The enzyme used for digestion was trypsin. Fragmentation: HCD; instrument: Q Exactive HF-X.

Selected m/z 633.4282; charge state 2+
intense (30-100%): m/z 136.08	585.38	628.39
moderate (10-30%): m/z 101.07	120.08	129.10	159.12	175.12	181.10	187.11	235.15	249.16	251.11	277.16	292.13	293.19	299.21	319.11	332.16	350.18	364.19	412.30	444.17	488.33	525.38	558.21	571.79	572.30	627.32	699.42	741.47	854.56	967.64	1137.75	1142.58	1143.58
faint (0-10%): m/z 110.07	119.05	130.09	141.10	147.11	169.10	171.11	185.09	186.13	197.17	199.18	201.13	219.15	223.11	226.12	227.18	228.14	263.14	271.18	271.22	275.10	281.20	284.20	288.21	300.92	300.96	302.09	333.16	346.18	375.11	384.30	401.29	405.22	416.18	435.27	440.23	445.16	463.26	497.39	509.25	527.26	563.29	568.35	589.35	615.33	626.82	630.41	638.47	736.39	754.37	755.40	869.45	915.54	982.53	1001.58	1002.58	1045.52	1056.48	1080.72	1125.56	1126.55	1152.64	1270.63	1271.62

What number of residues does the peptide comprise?
12 amino acid residues.

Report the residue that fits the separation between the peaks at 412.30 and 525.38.
The peaks are 113.08 apart, matching leucine or isoleucine (L/I) with residue mass 113.08.

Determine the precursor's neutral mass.
1264.842 Da, where the mass equals 2 times (m/z − 1.00728).

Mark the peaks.
* 175.12 = y1 +R
* 628.39 = y6
* 741.47 = y7 +I
* 854.56 = y8 +I
* 967.64 = y9 +I
* 1080.72 = y10 +I
* 1137.75 = y11 +G
* 186.13 = b2 +KG
* 299.21 = b3 +I
* 412.30 = b4 +I
* 525.38 = b5 +I
* 638.47 = b6 +I
* 169.10 = b2-NH3
* 281.20 = b3-H2O
* 488.33 = b10-NH3^2
* 271.22 = a3
* 384.30 = a4
* 497.39 = a5

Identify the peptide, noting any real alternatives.
KGIIIIPLSGVR
Certainty: 0.99

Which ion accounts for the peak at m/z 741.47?
The signal at m/z 741.47 is annotated y7: the last 7 residues (IPLSGVR), charge 1+.

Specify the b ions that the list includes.
b2, b3, b4, b5 and b6.

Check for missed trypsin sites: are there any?
n = 1; after K1.